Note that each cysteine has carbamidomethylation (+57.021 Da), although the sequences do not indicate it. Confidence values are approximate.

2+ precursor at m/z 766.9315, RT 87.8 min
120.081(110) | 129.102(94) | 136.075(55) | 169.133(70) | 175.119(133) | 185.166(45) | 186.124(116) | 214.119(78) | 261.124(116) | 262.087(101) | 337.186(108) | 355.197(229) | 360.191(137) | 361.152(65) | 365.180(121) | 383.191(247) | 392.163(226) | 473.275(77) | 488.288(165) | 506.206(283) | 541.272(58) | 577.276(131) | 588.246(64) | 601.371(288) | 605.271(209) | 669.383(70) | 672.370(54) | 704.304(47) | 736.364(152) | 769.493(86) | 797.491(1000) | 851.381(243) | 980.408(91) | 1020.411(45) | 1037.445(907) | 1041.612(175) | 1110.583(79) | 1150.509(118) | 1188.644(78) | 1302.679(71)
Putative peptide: KPYVLPVPFM[Oxidation]NVL
Match confidence: secure
Elemental formula: C75H117N15O17S | Calculated monoisotopic mass: 1531.8473 Da | Precursor error: +0.8 ppm | Bonds covered: 6 of 12 | From protein: Enolase (SMACR_00379, A0A8S8ZQ61) | Residues: 142-154 | Organism: Sordaria macrospora | Neutral mass: 1531.848 Da | Specificity: one end was not made by the enzyme | Order taken from the database: K1-V4, P6-V7, P8-F9, V12-L13
Peak labels: 736.36 is y6, 488.29 is b4, 601.37 is b5, 797.49 is b7, 1041.61 is b9, 1188.64 is b10, 1302.68 is b11, 672.37 is y6-CH4SO, 769.49 is a7, 360.19 is int. PYV, 361.15 is int. M[Oxidation]NV, 392.16 is int. PFM[Oxidation], 473.28 is int. PYVL, 506.21 is int. PFM[Oxidation]N, 605.27 is int. PFM[Oxidation]NV, 120.08 is imm F, 136.08 is imm Y

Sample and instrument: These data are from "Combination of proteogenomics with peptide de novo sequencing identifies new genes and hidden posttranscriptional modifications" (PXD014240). The specimen is from Sordaria macrospora. Recorded for this sample: strain: R19027 (wild type); genotype: wild type; genome: PRJNA391581; material: mycelium; time: 7 days; medium: BMM liquid medium; method: trypsin digestion, pH 8. Proteins were digested with trypsin.